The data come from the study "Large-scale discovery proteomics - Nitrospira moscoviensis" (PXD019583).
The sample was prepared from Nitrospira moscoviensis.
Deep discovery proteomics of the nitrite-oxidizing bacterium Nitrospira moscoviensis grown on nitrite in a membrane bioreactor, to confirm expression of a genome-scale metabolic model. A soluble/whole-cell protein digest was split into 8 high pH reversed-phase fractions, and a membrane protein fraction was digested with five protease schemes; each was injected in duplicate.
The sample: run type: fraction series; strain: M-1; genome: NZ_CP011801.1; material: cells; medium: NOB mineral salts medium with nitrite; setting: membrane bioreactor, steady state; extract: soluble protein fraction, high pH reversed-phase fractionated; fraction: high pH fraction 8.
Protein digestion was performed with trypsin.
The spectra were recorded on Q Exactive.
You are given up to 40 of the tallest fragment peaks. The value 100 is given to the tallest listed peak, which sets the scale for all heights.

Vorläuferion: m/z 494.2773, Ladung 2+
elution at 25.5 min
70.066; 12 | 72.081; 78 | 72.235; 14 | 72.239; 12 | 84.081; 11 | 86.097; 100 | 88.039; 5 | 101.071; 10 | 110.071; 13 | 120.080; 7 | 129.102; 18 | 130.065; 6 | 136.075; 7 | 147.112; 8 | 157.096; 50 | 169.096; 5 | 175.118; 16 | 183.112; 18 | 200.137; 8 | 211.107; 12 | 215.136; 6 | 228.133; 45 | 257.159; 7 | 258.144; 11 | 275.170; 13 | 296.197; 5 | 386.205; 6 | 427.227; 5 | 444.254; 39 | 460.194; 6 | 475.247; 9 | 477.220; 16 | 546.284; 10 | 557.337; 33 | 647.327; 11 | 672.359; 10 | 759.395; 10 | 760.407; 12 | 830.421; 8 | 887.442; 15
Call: LNLTAAEQK
Probability: 99%
Alternative assignments: none
PTMs: none; Mass error: +0.4 ppm; Explained intensity: 42%; Cleavages seen: 6 of 8; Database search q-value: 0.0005; Protein match: Putative Response regulator with HD domain (NITMOv2_1447, A0A0K2GAG8); Organism: Nitrospira moscoviensis; Observed mass: 986.540 Da
Fragment ions: 86.097: imm L/I; 228.133: b2; 129.102: y1-H2O; 275.170: y2; 760.407: y7; 211.107: b2-NH3; 258.144: y2-NH3; 647.327: y6; 84.081: imm K-NH3; 546.284: y5; 101.071: imm Q; 475.247: y4; 147.112: y1; 200.137: a2; 257.159: y2-H2O; 386.205: y3-H2O
Likely interfering peptide: VGASDLPATR [z=2] - 157.096: b2; 175.118: y1; 444.254: y4; 557.337: y5; 672.359: y6; 759.395: y7